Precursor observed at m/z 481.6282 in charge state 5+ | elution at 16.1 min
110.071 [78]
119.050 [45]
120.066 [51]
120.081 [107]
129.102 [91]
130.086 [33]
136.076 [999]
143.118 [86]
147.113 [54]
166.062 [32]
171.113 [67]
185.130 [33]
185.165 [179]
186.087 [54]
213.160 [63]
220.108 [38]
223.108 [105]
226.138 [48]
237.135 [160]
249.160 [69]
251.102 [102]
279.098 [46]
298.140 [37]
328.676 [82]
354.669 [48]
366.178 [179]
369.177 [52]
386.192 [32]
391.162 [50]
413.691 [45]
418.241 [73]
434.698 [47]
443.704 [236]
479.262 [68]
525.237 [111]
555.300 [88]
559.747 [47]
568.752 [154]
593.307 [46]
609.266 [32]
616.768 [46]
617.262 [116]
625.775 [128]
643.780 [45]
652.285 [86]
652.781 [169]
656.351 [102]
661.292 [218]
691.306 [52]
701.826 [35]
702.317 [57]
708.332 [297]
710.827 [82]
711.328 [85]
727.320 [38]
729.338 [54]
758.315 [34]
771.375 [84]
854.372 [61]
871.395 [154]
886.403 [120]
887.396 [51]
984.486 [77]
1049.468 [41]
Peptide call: VHELNDYIVANSYDDTHRDK
How sure: near certain
Also possible: none
PTMs: none
Formula: C103H154N30O37
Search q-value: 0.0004
Protein match: DNA polymerase alpha-binding protein (CTF4, Q01454)
Protein positions: 173-192
Species: Saccharomyces cerevisiae
Observed mass: 2403.105 Da
Residues the ladder does not order: V1-H2, R18-D19
Identified fragments: y1 at 147.113, y3 at 418.241, y4 at 555.300, y5 at 656.351, y5²⁺ at 328.676, y6 at 771.375, y6²⁺ at 386.192, y7 at 886.403, y7²⁺ at 443.704, y8 at 1049.468, y8²⁺ at 525.237, y9²⁺ at 568.752, y10²⁺ at 625.775, y11²⁺ at 661.292, y12²⁺ at 710.827, b2 at 237.135, b3 at 366.178, b4 at 479.262, b5 at 593.307, b6 at 708.332, b6²⁺ at 354.669, b7 at 871.395, b8 at 984.486, y1-H2O at 129.102, y1-NH3 at 130.086, y7-H2O²⁺ at 434.698, y9-H2O²⁺ at 559.747, y10-H2O²⁺ at 616.768, y10-NH3²⁺ at 617.262, y11-H2O²⁺ at 652.285, y11-NH3²⁺ at 652.781, y12-H2O²⁺ at 701.826, y12-NH3²⁺ at 702.317, b6-NH3 at 691.306, b7-NH3 at 854.372, int(VA-CO) at 143.118, int(VA) at 171.113, int(IV-CO) at 185.165, int(AN) at 186.087, int(IV) at 213.160, int(SY-CO) at 223.108, int(SY) at 251.102, int(DY) at 279.098, imm H at 110.071, imm Y at 136.076, y12²⁺ 13C at 711.328

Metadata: Species of origin: Saccharomyces cerevisiae. The digesting enzyme was trypsin. The instrument was Orbitrap Exploris 480.